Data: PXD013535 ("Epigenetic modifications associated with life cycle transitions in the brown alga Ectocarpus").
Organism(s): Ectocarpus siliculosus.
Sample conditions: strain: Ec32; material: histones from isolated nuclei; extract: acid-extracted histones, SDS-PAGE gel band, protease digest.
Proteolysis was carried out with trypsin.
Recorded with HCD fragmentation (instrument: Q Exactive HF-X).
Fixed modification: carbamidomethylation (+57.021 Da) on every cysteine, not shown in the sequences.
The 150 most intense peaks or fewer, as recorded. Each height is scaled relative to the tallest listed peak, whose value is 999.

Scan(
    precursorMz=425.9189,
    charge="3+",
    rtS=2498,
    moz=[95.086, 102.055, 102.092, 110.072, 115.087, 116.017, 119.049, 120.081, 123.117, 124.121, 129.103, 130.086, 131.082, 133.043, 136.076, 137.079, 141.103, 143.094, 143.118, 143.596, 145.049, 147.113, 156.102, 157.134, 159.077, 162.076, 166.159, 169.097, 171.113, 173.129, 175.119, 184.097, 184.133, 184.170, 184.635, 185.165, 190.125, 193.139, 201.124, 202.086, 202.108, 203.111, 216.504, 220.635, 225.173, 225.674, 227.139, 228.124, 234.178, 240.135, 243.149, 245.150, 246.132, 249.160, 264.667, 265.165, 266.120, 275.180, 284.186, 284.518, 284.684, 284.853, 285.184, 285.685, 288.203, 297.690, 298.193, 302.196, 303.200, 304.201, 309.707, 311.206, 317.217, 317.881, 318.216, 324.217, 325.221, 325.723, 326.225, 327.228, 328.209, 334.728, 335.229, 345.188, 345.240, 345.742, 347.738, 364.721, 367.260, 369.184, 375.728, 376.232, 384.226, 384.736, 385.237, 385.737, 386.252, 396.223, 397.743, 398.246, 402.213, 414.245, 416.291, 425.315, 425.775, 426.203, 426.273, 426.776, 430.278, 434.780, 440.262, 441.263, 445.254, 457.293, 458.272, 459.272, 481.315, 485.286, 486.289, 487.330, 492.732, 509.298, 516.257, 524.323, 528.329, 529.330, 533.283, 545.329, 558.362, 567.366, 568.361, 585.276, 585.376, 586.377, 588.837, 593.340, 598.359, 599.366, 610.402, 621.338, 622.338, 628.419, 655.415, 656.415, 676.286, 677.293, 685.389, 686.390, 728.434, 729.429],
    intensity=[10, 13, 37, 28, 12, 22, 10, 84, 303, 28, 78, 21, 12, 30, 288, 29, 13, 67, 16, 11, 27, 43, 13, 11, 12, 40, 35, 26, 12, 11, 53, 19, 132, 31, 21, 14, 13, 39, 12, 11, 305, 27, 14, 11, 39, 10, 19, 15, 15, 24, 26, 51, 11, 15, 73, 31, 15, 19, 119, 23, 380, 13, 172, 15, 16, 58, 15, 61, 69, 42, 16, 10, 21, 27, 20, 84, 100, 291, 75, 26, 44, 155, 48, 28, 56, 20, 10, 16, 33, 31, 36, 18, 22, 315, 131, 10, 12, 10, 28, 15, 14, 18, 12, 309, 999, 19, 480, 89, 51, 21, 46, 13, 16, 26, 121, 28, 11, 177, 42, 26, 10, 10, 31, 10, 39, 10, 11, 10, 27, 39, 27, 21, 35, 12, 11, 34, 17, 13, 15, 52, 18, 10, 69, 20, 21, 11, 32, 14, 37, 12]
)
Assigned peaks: 147.113 y1 +K | 317.217 y3 +GL | 416.291 y4 +V | 487.330 y5 +A | 558.362 y6 +A | 655.415 y7 +P | 328.209 y7++ | 345.188 b3 +RST | 458.272 b4 +I | 621.338 b5 +Y | 129.103 y1-H2O | 130.086 y1-NH3 | 440.262 b4-H2O | 220.635 b4-H2O++ | 430.278 a4 | 593.340 a5 | 136.076 imm(Y) | 137.079 imm(Y) 13C | 441.263 b4-H2O 13C | 459.272 b4 13C | 622.338 b5 13C | 656.415 y7 13C
Best hit: RSTIYPAAVGLK - 99%
Calculated mass: 1274.7347 Da
Error: +0.2 ppm
Matched intensity: 13%
Backbone bonds with an ion: 8 of 11
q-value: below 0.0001
Source protein: Small ribosomal subunit protein uS19c (rps19, E6ZER8)
Position in protein: 32-43
Protein's organism: Ectocarpus siliculosus
Order not fixed by the main ion series: R1-T3, G10-L11